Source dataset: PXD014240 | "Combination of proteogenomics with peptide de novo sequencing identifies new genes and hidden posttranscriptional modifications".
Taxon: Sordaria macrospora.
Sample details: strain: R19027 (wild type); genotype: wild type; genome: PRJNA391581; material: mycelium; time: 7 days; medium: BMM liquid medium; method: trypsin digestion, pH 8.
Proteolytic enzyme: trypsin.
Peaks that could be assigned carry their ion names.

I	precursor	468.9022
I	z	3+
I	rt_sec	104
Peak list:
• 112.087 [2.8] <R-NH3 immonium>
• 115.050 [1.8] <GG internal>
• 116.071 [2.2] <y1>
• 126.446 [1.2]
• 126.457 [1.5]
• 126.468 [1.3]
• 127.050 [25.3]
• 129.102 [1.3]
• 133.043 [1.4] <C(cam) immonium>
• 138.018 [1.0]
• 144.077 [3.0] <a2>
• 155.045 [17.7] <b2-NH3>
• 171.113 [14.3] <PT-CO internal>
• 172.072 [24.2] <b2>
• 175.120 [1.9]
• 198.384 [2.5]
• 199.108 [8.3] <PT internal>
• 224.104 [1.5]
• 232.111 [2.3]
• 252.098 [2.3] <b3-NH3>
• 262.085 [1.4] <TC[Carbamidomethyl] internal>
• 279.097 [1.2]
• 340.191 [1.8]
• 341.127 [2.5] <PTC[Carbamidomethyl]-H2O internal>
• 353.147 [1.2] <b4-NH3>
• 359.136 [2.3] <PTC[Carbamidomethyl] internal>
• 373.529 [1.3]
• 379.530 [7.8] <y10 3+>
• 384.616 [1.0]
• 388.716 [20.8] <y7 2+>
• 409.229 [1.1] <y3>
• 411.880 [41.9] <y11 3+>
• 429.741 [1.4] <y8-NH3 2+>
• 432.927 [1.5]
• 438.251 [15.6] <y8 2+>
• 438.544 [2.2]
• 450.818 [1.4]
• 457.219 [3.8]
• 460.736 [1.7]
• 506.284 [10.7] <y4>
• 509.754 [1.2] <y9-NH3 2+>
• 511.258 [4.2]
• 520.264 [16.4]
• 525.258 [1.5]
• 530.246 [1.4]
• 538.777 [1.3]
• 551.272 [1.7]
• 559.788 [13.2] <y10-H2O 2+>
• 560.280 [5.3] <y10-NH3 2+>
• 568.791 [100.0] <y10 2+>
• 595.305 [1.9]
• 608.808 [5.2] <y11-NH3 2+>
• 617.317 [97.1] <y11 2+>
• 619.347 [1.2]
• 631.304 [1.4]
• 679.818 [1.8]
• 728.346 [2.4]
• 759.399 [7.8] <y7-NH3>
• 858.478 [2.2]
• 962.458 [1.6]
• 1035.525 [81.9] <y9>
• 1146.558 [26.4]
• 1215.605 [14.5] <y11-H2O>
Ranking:
  GNPTC[Carbamidomethyl]VGGRPHRP [0.99]
Elemental formula: C57H93N23O17S; Calculated mass: 1403.6840 Da; Precursor error: +0.5 ppm; Backbone bonds with an ion: 8 of 12; Species: Sordaria macrospora; Neutral mass: 1403.685 Da; Stretches of unproven order: G1-N2, G7-R9, H11-R12